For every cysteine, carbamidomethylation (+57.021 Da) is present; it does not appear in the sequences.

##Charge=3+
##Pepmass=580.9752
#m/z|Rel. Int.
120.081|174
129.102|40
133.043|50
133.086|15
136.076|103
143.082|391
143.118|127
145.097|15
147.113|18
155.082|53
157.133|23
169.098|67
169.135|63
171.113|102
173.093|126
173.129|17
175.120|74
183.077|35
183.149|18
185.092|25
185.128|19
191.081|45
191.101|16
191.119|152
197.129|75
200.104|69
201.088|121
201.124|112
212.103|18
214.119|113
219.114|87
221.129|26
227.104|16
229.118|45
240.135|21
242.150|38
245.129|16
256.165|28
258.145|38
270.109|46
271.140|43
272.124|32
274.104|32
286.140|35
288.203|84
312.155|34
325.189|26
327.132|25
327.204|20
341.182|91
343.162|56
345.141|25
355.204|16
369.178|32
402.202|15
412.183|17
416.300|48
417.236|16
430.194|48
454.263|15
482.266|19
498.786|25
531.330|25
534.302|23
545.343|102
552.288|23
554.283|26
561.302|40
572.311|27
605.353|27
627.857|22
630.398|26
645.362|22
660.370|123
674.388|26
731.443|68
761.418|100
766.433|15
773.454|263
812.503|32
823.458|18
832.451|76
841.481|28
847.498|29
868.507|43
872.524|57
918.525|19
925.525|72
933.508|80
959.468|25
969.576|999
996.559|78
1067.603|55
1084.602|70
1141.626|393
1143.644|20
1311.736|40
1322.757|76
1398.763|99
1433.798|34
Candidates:
- AAAESGIGDPVLDELRK - high
Molecular formula: C74H125N21O27
Calculated mass: 1739.9054 Da
Error: -0.9 ppm
Matched intensity: 60%
Bonds covered: 14 of 16
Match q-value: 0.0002
Neutral mass: 1739.904 Da
Stretches of unproven order: L15-R16
Marked peaks:
  129.102 y1-H2O
  143.082 b2
  143.118 GI-CO internal
  147.113 y1
  169.135 PV-CO internal
  171.113 GI internal
  173.093 AE-CO internal
  183.077 AE-H2O internal
  197.129 PV internal
  201.088 AE internal
  201.124 LD-CO internal
  214.119 b3
  229.118 LD internal
  240.135 SGI-H2O internal
  258.145 SGI internal
  270.109 GDP internal
  272.124 AAE internal
  274.104 ESG internal
  286.140 IGD internal
  312.155 DPV internal
  343.162 b4
  345.141 AESG internal
  369.178 GDPV internal
  402.202 a5
  412.183 b5-H2O
  416.300 y3
  430.194 b5
  545.343 y4
  554.283 PVLDE internal
  627.857 y11++
  660.370 y5
  773.454 y6
  872.524 y7
  969.576 y8
  1084.602 y9
  1141.626 y10
  1311.736 y12
  1398.763 y13

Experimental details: Derived from Streptomyces rimosus subsp. rimosus. Conditions of this sample: material: cells. Digestion protease: trypsin. Measurements were performed with Q Exactive HF as the instrument. Charge deconvolution was applied to those fragments whose charge was readable.